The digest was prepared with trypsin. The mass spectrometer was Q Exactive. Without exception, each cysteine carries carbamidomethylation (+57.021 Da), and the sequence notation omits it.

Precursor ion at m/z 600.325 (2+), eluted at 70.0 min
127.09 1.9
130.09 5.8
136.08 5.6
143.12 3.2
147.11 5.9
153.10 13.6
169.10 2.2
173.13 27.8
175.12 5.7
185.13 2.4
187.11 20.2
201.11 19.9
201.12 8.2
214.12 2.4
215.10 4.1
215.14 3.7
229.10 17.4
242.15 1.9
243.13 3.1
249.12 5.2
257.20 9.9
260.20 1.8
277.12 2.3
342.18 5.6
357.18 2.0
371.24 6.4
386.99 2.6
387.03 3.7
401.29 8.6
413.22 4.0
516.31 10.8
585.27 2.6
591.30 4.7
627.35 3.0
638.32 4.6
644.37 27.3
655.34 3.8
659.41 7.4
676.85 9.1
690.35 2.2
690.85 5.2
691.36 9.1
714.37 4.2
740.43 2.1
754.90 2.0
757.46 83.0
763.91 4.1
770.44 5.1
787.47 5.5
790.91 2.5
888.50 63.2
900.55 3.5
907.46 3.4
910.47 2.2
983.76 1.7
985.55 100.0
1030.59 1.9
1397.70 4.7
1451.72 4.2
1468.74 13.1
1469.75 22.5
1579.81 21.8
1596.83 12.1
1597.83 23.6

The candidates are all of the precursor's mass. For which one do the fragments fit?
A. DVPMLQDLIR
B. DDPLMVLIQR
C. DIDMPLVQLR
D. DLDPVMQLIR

The answer is A, DVPMLQDLIR. Matched b and y ion counts: 8 for A, 1 for B, 1 for C and 2 for D.

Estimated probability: 99%
Peak identities:
mz,ion
985.55,y8
757.46,y6
888.50,y7
644.37,y5
187.11,a2
201.11,internal PM-CO
229.10,internal PM
516.31,y4
401.29,y3
175.12,y1
342.18,internal PML
215.10,b2
627.35,y5-NH3
585.27,internal PMLQD
740.43,y6-NH3
357.18,internal LQD
242.15,internal LQ
Looks chimeric with: NVQALEIELQSQLALK, charge 3, m/z 599.68; its peaks: y1 147.11, b2 214.12, y2 260.20, b4 413.22, b6 655.34, y6 659.41, y7 787.47, y8 900.55